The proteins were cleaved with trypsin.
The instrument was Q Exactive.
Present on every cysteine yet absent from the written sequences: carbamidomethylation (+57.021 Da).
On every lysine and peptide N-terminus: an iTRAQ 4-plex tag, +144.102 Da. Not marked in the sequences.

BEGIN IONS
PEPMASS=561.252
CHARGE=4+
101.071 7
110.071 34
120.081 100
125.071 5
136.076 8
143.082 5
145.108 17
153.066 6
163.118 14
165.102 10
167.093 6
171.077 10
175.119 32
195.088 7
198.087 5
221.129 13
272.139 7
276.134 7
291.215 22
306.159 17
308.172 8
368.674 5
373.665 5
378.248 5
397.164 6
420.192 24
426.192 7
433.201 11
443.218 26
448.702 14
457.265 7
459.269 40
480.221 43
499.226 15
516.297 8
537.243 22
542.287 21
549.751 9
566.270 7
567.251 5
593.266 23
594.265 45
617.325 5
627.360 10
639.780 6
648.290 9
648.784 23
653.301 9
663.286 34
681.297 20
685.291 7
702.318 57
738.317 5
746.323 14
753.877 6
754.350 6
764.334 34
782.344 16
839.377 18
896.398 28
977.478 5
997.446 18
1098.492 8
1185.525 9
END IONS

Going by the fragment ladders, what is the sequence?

The 4+ precursor at m/z 561.252 corresponds to a neutral mass of 2240.979 Da.

y series, read from the C-terminus, starting from water plus a proton (19.018):
y1 175.119: +156.101 = R
y2 306.159: +131.040 = M
y3 443.218: +137.059 = H
y4 542.287: +99.069 = V
y5 702.318: +160.031 = C(+57.02)
y6 839.377: +137.059 = H
y7 896.398: +57.021 = G
y8 997.446: +101.048 = T
y9 1098.492: +101.046 = T
y10 1185.525: +87.033 = S
Final y -> MH+: 1056.46 = unidentified residues

b series, N-terminal end first, starting from the mass of a proton (1.007):
b1 308.172: +307.165 = Y with the terminal +144.10
b3 480.221: +172.049 = possibly D + G (order not shown)
b4 537.243: +57.022 = G
b5 594.265: +57.022 = G
b6 681.297: +87.032 = S
b7 782.344: +101.047 = T

Between the cleavages of b 782.344 and y 1185.525, by the precursor mass: 275.12 = possibly F + Q (order not shown)

Result: Y[172.049 Da]GGST[275.12 Da]STTGHCVHMR, incomplete where a mass is shown.

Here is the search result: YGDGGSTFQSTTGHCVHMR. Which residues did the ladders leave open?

- GD: calculated 172.048, observed 172.049
- FQ: calculated 275.127, observed 275.12
Total: 2240.981 Da calculated, 2240.979 Da from the precursor.

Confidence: very strong
Peak labels: y1 at 175.119, y2 at 306.159, y3 at 443.218, y4 at 542.287, y5 at 702.318, y6 at 839.377, y6(2+) at 420.192, y7 at 896.398, y7(2+) at 448.702, y8 at 997.446, y8(2+) at 499.226, y9 at 1098.492, y9(2+) at 549.751, y10 at 1185.525, y10(2+) at 593.266, b1 at 308.172, b3 at 480.221, b4 at 537.243, b5 at 594.265, b6 at 681.297, b7 at 782.344, y3-17 at 426.192, y5-17 at 685.291, y11-18(2+) at 648.290, y11-17(2+) at 648.784, b6-18 at 663.286, b7-18 at 764.334, a5 at 566.270, a6 at 653.301, a7 at 754.350, int(GH-28) at 167.093, int(GH) at 195.088, int(FQ) at 276.134, int(HCV) at 397.164, imm. Q at 101.071, imm. H at 110.071, imm. F at 120.081, imm. Y at 136.076, cleaved tag at 145.108